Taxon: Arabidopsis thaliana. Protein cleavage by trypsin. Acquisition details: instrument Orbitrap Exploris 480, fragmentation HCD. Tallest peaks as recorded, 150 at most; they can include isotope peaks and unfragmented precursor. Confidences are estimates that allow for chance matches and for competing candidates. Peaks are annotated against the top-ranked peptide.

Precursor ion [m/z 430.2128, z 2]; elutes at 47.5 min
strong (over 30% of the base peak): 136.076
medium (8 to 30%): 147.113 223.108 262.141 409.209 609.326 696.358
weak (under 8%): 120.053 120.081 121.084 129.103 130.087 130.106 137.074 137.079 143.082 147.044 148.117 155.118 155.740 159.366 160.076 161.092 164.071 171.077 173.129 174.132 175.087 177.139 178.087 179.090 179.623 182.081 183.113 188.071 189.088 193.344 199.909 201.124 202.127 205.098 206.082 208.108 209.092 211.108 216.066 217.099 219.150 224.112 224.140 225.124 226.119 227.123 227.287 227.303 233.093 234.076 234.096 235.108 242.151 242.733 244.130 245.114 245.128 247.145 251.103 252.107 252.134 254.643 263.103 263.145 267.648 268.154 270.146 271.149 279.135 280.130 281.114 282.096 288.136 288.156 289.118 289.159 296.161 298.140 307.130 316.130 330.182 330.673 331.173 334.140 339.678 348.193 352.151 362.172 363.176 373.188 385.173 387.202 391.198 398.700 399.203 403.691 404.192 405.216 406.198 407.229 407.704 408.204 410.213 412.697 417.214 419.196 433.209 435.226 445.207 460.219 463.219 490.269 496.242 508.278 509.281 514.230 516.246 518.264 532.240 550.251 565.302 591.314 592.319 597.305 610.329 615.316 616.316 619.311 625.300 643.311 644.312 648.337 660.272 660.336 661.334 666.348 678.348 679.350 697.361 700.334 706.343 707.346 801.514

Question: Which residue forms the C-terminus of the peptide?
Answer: Lysine (K)

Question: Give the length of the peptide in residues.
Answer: A total of 7 residues.

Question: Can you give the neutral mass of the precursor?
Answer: With 1.00728 as the proton mass, (m/z − 1.00728) × 2 = 858.411 Da.

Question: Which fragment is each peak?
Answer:
120.081  imm. F
121.084  imm. F isotope
129.103  y(1)-H2O
130.087  y(1)-NH3
130.106  y(1)-H2O isotope
136.076  imm. Y
137.079  imm. Y isotope
147.113  y(1)
148.117  y(1) isotope
173.129  int. SL-CO
174.132  int. SL-CO isotope
183.113  int. SL-H2O
201.124  int. SL
202.127  int. SL isotope
223.108  a(2)
224.112  a(2) isotope
233.093  b(2)-H2O
234.096  b(2)-H2O isotope
235.108  int. DF-CO
251.103  b(2)
252.107  b(2) isotope
263.103  int. DF
270.146  int. SLS-H2O
271.149  int. SLS-H2O isotope
288.156  int. SLS
289.159  int. SLS isotope
296.161  y(5)-H2O++
339.678  y(6)-H2O++
391.198  y(3)-H2O
409.209  y(3)
410.213  y(3) isotope
433.209  b(4)-H2O
463.219  int. LSDF
496.242  y(4)
591.314  y(5)-H2O
592.319  y(5)-H2O isotope
609.326  y(5)
610.329  y(5) isotope
678.348  y(6)-H2O
679.350  y(6)-H2O isotope
696.358  y(6)
697.361  y(6) isotope

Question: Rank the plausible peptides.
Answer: YSLSDFK (0.85) / YSLSFDK (0.10)
These differ by one swap of neighbours.

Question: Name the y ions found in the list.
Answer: y1, y3, y4, y5 and y6.